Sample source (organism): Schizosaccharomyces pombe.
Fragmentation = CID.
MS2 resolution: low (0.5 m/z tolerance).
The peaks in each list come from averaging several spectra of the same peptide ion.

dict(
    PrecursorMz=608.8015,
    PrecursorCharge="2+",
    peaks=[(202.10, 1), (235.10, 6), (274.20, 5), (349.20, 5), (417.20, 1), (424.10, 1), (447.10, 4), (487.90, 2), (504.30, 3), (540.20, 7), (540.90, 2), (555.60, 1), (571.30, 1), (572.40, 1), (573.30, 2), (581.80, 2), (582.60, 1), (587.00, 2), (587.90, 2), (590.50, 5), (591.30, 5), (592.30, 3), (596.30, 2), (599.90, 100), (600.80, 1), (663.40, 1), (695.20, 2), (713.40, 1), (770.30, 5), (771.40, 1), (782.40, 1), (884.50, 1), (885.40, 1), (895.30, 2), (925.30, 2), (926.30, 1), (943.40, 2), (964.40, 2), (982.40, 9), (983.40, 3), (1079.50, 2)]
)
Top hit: HPSLYDTEVR
Confidence: almost certain
Chemical formula: C53H81N15O18
Monoisotopic mass: 1215.5884 Da
Bonds covered: 5 of 9
Organism: Schizosaccharomyces pombe
Order not shown by the fragments: L4-D6, T7-E8, V9-R10
Fragment matches:
235.10 → b2+
274.20 → y2+
504.30 → y4+
540.20 → y9++
599.90 → precursor-H2O++
695.20 → b6-H2O+
895.30 → y7+
925.30 → b8-H2O+
926.30 → b8-H2O+ isotope
943.40 → b8+
964.40 → y8-H2O+
982.40 → y8+
983.40 → y8+ isotope